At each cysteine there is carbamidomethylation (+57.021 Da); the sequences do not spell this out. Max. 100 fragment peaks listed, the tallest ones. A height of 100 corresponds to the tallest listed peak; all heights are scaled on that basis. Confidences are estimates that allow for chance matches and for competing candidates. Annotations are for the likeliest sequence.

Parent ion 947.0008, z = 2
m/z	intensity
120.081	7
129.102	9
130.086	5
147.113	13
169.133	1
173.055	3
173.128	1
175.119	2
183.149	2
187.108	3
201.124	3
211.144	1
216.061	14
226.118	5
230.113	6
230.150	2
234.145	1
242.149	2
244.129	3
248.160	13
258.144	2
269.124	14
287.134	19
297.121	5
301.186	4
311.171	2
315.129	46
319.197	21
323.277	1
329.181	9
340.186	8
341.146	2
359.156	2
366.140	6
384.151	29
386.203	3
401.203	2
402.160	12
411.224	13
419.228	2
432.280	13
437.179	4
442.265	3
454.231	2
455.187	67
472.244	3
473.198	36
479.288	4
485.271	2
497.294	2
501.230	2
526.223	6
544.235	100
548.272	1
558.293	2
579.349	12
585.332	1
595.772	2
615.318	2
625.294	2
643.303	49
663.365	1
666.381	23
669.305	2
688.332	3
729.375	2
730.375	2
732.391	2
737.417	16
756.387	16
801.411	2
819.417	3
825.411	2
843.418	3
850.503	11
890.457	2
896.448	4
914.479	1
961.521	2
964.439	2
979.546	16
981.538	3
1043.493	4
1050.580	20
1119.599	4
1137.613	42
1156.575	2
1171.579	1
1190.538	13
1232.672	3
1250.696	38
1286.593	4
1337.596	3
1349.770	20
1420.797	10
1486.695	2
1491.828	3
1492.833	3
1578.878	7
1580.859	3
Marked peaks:
147.113 y1 +K
248.160 y2 +T
319.197 y3 +A
432.280 y4 +L
579.349 y5 +F
666.381 y6 +S
737.417 y7 +A
850.503 y8 +L
979.546 y9 +E
1050.580 y10 +A
1137.613 y11 +S
1250.696 y12 +I
1349.770 y13 +V
1420.797 y14 +A
1491.828 y15 +A
1578.878 y16 +S
216.061 b2 +(carb)-DG
315.129 b3 +V
402.160 b4 +S
473.198 b5 +A
544.235 b6 +A
643.303 b7 +V
756.387 b8 +I
843.418 b9 +S
1043.493 b11 +AE
1156.575 b12 +L
129.102 y1-H2O
130.086 y1-NH3
230.150 y2-H2O
301.186 y3-H2O
1119.599 y11-H2O
297.121 b3-H2O
384.151 b4-H2O
455.187 b5-H2O
526.223 b6-H2O
625.294 b7-H2O
825.411 b9-H2O
896.448 b10-H2O
287.134 a3
173.128 IS-CO internal
187.108 VS internal
201.124 IS internal
226.118 GVS-H2O internal
230.113 SAA internal
242.149 AAV internal
244.129 GVS internal
258.144 VSA internal
329.181 VSAA internal
401.203 ISAE internal
419.228 LASF internal
120.081 F immonium
1492.833 y15 13C
Rank 1: (carb)-DGVSAAVISAELASFLATK [99%]
Elemental formula: C83H137N21O29
Monoisotopic mass: 1891.9891 Da
Share of listed intensity explained: 84%
Bonds covered: 17 of 18
Measured neutral mass: 1891.987 Da
Order not fixed by the main ion series: D1-G2

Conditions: Derived from Homo sapiens. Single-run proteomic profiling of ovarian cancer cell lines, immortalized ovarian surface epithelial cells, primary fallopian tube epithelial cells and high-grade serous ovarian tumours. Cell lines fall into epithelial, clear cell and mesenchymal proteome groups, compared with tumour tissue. Protease: trypsin. Method used for fragmentation: HCD.